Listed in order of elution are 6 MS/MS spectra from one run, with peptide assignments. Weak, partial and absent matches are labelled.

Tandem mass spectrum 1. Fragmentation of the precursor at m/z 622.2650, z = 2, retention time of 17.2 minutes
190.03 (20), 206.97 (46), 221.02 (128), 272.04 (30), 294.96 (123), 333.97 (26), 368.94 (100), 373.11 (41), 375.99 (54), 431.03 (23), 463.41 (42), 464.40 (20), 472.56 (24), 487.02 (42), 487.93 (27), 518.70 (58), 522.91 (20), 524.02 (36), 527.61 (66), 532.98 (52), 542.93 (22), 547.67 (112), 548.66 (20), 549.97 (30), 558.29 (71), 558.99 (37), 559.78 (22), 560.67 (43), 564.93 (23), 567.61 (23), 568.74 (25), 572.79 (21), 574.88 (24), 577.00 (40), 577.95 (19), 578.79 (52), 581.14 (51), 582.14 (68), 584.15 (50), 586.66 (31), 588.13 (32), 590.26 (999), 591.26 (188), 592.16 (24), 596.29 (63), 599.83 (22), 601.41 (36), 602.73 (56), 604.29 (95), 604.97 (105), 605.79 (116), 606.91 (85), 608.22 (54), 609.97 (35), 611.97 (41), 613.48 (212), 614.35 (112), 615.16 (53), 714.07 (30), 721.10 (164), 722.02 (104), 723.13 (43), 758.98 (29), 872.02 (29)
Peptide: [+42.0106]-M[+15.9949]EGM[+15.9949]PHNTPR
Match probability: 0.90
Peak identities:
- 272.04: y2
- 373.11: y3
- 721.10: y6
- 190.03: b1
- 375.99: b3
- 613.48: parent-H2O++

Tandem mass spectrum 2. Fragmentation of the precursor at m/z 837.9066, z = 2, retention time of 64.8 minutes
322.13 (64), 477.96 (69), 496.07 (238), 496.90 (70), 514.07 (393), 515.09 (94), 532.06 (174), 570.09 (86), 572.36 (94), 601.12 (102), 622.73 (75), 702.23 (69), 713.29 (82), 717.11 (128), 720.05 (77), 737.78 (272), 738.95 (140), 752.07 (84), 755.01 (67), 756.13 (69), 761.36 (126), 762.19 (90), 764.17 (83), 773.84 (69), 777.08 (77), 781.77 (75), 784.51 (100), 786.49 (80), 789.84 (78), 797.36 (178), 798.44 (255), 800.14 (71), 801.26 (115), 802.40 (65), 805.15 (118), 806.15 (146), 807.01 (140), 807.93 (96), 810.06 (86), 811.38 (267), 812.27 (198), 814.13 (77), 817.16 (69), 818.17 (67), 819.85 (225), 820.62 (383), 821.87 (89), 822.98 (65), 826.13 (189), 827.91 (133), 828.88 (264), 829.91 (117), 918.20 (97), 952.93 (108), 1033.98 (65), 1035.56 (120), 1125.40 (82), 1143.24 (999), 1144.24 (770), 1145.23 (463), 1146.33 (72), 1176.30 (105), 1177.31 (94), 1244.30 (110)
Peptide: TVETTPSELM[+15.9949]TFFR
Match probability: 0.90
Peak identities:
- 322.13: y2
- 570.09: y4
- 717.11: y5
- 1143.24: y9
- 572.36: y9++
- 1244.30: y10
- 622.73: y10++
- 737.78: y12++
- 532.06: b5
- 1125.40: y9-H2O
- 514.07: b5-H2O
- 601.12: a6
- 817.16: a8
- 828.88: parent-H2O++
- 515.09: b5-H2O isotope
- 1144.24: y9 isotope

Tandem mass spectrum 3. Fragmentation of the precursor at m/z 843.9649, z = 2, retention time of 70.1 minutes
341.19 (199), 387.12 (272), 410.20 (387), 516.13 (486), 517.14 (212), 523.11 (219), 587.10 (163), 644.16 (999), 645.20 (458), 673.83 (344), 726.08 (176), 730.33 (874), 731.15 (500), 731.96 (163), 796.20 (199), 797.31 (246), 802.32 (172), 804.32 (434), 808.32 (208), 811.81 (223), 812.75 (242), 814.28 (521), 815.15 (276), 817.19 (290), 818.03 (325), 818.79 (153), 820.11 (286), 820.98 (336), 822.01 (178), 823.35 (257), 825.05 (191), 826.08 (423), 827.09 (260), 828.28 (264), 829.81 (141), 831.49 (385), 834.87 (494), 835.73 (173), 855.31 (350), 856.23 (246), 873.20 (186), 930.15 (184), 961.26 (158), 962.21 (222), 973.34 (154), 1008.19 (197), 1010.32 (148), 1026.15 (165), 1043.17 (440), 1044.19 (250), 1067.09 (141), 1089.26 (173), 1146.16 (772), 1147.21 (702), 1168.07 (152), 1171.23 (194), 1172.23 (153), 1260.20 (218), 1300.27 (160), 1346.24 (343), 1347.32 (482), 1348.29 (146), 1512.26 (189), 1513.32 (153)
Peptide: NLLSLGQM[+15.9949]GLGAELVR
Match probability: 0.99
Peak identities:
- 387.12: y3
- 516.13: y4
- 587.10: y5
- 644.16: y6
- 814.28: y8
- 961.26: y9
- 1089.26: y10
- 673.83: y13++
- 730.33: y14++
- 726.08: b7
- 873.20: b8
- 930.15: b9
- 797.31: y8-NH3
- 523.11: b5-H2O
- 834.87: parent-H2O++
- 517.14: y4 isotope
- 645.20: y6 isotope
- 815.15: y8 isotope

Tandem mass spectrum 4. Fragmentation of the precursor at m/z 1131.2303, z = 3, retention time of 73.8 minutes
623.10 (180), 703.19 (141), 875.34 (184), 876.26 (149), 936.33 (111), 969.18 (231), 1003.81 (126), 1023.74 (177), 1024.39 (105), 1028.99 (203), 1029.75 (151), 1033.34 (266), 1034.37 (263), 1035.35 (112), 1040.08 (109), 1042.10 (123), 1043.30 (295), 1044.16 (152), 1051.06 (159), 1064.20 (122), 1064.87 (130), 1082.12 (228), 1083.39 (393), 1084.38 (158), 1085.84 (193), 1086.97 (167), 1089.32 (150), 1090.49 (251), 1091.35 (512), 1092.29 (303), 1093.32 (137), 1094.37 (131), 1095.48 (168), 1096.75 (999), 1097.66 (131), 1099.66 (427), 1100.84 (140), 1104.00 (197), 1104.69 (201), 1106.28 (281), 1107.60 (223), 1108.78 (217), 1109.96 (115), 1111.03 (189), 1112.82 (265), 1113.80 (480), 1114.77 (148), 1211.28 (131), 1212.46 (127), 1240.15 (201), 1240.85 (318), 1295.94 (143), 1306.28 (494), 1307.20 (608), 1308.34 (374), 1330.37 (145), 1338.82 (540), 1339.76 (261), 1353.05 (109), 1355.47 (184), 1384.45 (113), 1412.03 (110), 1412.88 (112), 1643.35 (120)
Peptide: IEATDASPALLETSSGVSAADVPSSELAVESLM[+15.9949]K
Match probability: 0.90
Peak identities:
- 623.10: y5
- 1306.28: y12
- 703.19: y13++
- 875.34: y17++
- 1091.35: y22++
- 969.18: b10
- 1211.28: b12
- 936.33: b20++
- 1043.30: b22++
- 1064.20: b11-H2O

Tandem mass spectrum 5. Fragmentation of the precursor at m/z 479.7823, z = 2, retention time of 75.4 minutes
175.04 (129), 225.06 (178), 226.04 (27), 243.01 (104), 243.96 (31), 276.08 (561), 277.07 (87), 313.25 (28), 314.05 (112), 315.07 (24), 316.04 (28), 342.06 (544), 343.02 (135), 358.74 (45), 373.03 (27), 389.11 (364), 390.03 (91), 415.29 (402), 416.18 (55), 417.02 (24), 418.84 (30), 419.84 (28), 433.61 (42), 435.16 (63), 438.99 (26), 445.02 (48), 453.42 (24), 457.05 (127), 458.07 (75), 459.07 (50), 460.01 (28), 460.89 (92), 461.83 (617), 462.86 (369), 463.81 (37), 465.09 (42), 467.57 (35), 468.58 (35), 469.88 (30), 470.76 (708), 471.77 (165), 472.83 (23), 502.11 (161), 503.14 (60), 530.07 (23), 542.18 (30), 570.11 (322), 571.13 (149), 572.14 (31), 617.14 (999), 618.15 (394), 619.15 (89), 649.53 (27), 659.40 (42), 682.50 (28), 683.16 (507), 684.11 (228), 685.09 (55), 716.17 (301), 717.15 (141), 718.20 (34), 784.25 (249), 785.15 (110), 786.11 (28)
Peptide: [+42.0106]-SLVDIITR
Match probability: 0.99
Peak identities:
- 175.04: y1
- 276.08: y2
- 389.11: y3
- 502.11: y4
- 617.14: y5
- 716.17: y6
- 415.29: y7++
- 243.01: b2
- 342.06: b3
- 457.05: b4
- 570.11: b5
- 683.16: b6
- 784.25: b7
- 225.06: b2-H2O
- 438.99: b4-H2O
- 314.05: a3
- 542.18: a5
- 470.76: parent-H2O++
- 390.03: y3 isotope
- 503.14: y4 isotope
- 571.13: b5 isotope
- 618.15: y5 isotope
- 684.11: b6 isotope
- 717.15: y6 isotope
- 785.15: b7 isotope

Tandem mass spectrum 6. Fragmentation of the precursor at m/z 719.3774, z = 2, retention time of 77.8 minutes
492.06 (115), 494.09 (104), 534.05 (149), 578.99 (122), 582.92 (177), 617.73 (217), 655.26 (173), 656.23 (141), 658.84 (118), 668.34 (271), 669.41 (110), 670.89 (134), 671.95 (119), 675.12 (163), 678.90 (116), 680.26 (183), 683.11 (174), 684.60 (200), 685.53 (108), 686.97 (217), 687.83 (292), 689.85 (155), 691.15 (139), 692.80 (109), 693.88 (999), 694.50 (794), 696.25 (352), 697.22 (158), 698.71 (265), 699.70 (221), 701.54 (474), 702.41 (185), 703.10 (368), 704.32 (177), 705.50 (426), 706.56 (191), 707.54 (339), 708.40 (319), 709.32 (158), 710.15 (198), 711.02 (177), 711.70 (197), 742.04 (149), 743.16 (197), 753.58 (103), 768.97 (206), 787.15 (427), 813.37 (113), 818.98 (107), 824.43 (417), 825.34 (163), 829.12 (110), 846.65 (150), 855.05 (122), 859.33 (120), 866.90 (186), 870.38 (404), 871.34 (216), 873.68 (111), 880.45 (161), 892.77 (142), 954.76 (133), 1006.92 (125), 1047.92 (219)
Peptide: [+42.0106]-GQQNLIYSFVAR
Match probability: 0.50
Peak identities:
- 696.25: b6
- 859.33: b7
- 697.22: b6 isotope

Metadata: The sample was digested using trypsin. Method used for fragmentation: CID. Fragment m/z values are accurate only to about 0.5.